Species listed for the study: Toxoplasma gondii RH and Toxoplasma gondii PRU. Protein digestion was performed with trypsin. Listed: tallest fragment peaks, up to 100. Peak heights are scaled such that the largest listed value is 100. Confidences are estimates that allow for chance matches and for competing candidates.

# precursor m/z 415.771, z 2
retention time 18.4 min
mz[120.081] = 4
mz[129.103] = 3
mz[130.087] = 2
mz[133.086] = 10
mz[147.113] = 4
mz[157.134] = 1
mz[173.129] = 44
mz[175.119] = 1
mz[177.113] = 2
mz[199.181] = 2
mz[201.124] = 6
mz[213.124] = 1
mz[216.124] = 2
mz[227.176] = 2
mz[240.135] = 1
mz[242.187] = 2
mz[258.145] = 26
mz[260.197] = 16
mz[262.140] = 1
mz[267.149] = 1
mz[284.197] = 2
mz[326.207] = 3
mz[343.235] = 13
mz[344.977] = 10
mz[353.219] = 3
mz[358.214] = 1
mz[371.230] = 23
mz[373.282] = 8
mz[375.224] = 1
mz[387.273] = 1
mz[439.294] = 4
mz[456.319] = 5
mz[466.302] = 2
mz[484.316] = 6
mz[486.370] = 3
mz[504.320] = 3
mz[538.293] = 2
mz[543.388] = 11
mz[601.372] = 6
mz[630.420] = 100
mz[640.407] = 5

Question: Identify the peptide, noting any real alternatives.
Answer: TVGLLSIK
How sure: 0.95

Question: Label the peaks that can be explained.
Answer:
| m/z | ion |
|---|---|
| 129.103 | y1-H2O |
| 130.087 | y1-NH3 |
| 147.113 | y1 |
| 173.129 | a2 |
| 199.181 | int LL-CO |
| 201.124 | b2 |
| 227.176 | int LL |
| 240.135 | b3-H2O |
| 242.187 | y2-H2O |
| 258.145 | b3 |
| 260.197 | y2 |
| 284.197 | int GLL |
| 343.235 | a4 |
| 353.219 | b4-H2O |
| 371.230 | b4 |
| 456.319 | a5 |
| 466.302 | b5-H2O |
| 484.316 | b5 |
| 630.420 | y6 |

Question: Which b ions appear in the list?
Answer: b2, b3, b4 and b5.

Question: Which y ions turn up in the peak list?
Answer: y1, y2 and y6.